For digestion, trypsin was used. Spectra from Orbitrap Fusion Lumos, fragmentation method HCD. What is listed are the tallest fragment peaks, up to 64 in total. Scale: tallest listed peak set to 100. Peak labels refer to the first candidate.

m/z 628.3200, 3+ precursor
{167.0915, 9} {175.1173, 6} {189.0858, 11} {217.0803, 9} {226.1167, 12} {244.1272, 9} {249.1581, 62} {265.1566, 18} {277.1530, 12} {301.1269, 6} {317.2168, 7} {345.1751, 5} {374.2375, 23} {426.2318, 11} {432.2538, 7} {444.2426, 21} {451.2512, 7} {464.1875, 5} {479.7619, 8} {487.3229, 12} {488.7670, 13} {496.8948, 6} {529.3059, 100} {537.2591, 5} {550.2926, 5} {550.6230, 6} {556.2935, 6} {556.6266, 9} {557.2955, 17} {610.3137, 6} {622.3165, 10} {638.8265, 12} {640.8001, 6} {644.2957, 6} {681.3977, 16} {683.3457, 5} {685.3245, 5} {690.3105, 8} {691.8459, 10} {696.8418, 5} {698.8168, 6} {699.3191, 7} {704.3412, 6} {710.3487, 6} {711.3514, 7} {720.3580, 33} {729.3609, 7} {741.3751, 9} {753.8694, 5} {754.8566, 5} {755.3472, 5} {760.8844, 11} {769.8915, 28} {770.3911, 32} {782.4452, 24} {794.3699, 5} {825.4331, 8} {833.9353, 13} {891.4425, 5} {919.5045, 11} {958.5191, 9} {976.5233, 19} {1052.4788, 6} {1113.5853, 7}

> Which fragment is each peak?
y_12 2+ 720.3580, y_13 2+ isotope 770.3911, y_13 2+ 769.8915, y_8 782.4452, y_4 374.2375, b_4 444.2426, y_9 976.5233, y_10 2+ 557.2955, y_7 681.3977, y_9 2+ 488.7670, y_14 2+ 833.9353, y_5 487.3229, y_11 2+ 638.8265, a_2 189.0858, y_13-H2O 2+ 760.8844, b_4-H2O 426.2318, prec-H2O 3+ 622.3165, y_14 3+ isotope 556.6266, b_2 217.0803, y_9-H2O 958.5191, int. DK 244.1272, b_11-NH3 2+ 690.3105, y_14-NH3 2+ 825.4331, y_9-H2O 2+ 479.7619, y_12-H2O 2+ 711.3514, y_10 1113.5853, y_3 317.2168, b_11 2+ isotope 699.3191, b_11 2+ 698.8168, int. YH 301.1269, y_14 3+ 556.2935, y_15 2+ 891.4425, int. YYH 464.1875, b_3 345.1751

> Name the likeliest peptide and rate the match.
{"TDKVYYHH[+57.0215]TGHIGGIK": "85%", "anything else": "15%"}